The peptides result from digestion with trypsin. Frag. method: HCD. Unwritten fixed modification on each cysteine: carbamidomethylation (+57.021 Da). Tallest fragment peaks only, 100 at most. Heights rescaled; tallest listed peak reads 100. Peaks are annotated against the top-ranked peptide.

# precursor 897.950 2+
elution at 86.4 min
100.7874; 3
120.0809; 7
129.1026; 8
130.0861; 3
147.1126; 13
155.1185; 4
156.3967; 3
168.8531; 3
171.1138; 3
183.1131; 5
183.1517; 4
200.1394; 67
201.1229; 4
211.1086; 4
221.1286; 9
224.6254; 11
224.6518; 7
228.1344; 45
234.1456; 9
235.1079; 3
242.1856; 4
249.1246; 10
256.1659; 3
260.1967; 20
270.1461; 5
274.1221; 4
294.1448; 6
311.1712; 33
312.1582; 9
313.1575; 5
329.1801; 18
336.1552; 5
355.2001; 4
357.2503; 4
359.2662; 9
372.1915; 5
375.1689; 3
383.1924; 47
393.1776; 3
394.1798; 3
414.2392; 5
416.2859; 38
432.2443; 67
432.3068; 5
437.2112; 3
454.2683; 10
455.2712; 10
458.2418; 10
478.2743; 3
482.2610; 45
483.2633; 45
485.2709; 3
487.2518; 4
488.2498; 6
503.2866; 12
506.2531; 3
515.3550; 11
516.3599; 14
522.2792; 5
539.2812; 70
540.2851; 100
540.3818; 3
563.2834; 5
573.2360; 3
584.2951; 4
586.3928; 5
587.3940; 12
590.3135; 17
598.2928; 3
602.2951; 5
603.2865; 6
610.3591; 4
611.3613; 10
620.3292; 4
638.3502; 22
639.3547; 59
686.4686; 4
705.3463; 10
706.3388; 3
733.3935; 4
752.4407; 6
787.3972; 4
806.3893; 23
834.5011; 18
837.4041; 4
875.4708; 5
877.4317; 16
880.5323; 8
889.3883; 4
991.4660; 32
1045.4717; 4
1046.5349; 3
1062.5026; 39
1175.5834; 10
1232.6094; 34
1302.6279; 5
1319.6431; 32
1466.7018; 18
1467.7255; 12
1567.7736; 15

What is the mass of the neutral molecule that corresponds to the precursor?
1793.885 Da = 2 × (m/z − 1.00728).

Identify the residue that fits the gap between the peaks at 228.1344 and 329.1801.
Delta = 101.0457; match: threonine (T) (residue mass 101.0477).

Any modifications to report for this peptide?
Nope.

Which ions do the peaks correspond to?
y1 +K at 147.11, y2 +S at 234.15, y4 +PT at 432.24, y5 +A at 503.29, y6 +S at 590.31, y7 +D at 705.35, y8 +T at 806.39, y9 +A at 877.43, y10 +N at 991.47, y11 +A at 1062.50, y12 +L at 1175.58, y13 +G at 1232.61, y14 +S at 1319.64, y15 +F at 1466.70, y16 +T at 1567.77, b2 +NI at 228.13, b3 +T at 329.18, b5 +FS at 563.28, b7 +GL at 733.39, y1-H2O at 129.10, y1-NH3 at 130.09, y4-H2O at 414.24, y5-H2O at 485.27, y11-NH3 at 1045.47, y14-NH3 at 1302.63, b2-NH3 at 211.11, b3-H2O at 311.17, b3-NH3 at 312.16, b4-H2O at 458.24, b6-H2O at 602.30, b6-NH3 at 603.29, b8-NH3 at 787.40, a2 at 200.14, int(GL) at 171.11, int(TF-CO) at 221.13, int(FS) at 235.11, int(TF) at 249.12, int(APT) at 270.15, int(TFS) at 336.16, int(TFSG) at 393.18, immonium F at 120.08

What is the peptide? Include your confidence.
{"NITFSGLANATDSAPTSK": 0.99}

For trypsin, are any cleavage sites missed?
No missed sites.

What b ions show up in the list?
b2, b3, b5 and b7.

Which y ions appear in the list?
y1, y2, y4, y5, y6, y7, y8, y9, y10, y11, y12, y13, y14, y15 and y16.

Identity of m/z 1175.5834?
That's y12 at m/z 1175.5834, in other words the last 12 residues (LANATDSAPTSK), charge 1+.